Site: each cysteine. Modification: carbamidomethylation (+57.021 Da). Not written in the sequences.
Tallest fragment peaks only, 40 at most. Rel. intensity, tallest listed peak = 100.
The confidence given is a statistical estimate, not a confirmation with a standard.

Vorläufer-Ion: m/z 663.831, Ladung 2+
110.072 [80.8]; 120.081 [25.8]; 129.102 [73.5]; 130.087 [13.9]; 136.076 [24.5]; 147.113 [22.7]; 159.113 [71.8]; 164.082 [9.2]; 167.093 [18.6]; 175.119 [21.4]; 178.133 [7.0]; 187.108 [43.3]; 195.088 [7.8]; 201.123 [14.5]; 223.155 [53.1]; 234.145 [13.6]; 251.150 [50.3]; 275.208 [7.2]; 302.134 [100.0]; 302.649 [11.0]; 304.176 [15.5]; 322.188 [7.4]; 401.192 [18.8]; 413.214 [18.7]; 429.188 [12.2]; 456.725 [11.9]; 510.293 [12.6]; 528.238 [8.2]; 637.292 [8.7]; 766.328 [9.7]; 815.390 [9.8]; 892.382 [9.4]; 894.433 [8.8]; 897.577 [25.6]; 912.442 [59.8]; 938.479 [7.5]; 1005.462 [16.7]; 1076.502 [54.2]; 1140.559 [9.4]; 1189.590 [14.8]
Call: SVDLPSSIDHEK, 0.99
Monoisotopic mass: 1325.6463 Da | Share of listed intensity explained: 55% | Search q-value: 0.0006 | From protein: Major egg antigen p40 (EmuJ_000236400, A0A087W1D6) | Organism: Echinococcus multilocularis
Fragment ions:
110.072 [80.8] [imm H]; 120.081 [25.8] [?]; 129.102 [73.5] [y1-H2O]; 130.087 [13.9] [y1-NH3]; 136.076 [24.5] [?]; 147.113 [22.7] [y1]; 159.113 [71.8] [a2]; 164.082 [9.2] [?]; 167.093 [18.6] [?]; 175.119 [21.4] [?]; 178.133 [7.0] [?]; 187.108 [43.3] [b2]; 195.088 [7.8] [?]; 201.123 [14.5] [internal SI]; 223.155 [53.1] [?]; 234.145 [13.6] [?]; 251.150 [50.3] [?]; 275.208 [7.2] [?]; 302.134 [100.0] [b3]; 302.649 [11.0] [?]; 304.176 [15.5] [?]; 322.188 [7.4] [?]; 401.192 [18.8] [?]; 413.214 [18.7] [y3]; 429.188 [12.2] [?]; 456.725 [11.9] [y8++]; 510.293 [12.6] [?]; 528.238 [8.2] [y4]; 637.292 [8.7] [internal PSSIDH]; 766.328 [9.7] [?]; 815.390 [9.8] [y7]; 892.382 [9.4] [?]; 894.433 [8.8] [y8-H2O]; 897.577 [25.6] [?]; 912.442 [59.8] [y8]; 938.479 [7.5] [?]; 1005.462 [16.7] [?]; 1076.502 [54.2] [?]; 1140.559 [9.4] [y10]; 1189.590 [14.8] [?]

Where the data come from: Sampled organism(s): Echinococcus multilocularis. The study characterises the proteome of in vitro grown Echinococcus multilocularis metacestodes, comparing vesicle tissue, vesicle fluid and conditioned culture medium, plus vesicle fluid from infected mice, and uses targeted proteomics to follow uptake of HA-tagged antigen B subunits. The sample: material: metacestode vesicle tissue; method: nanoLC C18, Q Exactive, data-dependent label-free. Digestion was done with trypsin. Fragmentation by HCD.